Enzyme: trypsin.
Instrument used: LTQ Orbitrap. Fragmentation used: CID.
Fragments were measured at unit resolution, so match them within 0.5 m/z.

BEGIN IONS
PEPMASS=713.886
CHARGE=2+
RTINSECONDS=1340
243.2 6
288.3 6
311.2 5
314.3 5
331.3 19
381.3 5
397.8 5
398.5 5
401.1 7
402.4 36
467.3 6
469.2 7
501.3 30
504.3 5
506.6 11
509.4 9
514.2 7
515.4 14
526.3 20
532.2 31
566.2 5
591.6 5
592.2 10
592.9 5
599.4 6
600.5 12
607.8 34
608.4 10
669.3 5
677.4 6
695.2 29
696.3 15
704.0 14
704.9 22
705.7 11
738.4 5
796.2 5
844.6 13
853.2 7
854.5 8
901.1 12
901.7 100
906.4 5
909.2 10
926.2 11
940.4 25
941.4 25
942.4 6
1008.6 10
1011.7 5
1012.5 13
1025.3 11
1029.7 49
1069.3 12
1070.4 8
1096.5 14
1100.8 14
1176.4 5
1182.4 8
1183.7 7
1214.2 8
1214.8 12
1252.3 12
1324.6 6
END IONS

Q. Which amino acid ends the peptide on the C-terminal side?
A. Arginine, written R.

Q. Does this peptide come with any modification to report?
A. No, none to report.

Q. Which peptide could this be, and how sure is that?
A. LVNAQGEDVVAGVR, 0.99

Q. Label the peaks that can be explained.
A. 901.7 y9, 1029.7 y10, 402.4 y4, 607.8 y12^2, 501.3 y5, 704.9 prec-18^2, 526.3 b5, 331.3 y3, 1100.8 y11, 515.4 y10^2, 1096.5 b11, 1012.5 y10-17, 844.6 y8, 600.5 y6, 1214.8 y12, 506.6 y10-18^2, 1008.6 b10-17, 509.4 b5-17, 314.3 y3-17, 1011.7 y10-18, 381.3 b4-17, 398.5 b4

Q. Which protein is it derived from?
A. Pyruvate, phosphate dikinase (ppdK, A0A136WJ78, Anaerotignum neopropionicum), residues 273 to 286.

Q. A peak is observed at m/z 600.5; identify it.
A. The peak at m/z 600.5 is assigned to y6, which represents the last 6 residues (VVAGVR), charge 1+.

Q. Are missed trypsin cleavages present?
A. Zero missed sites.

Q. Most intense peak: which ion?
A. The peak at m/z 901.7 is assigned to y9, which represents the last 9 residues (GEDVVAGVR), charge 1+.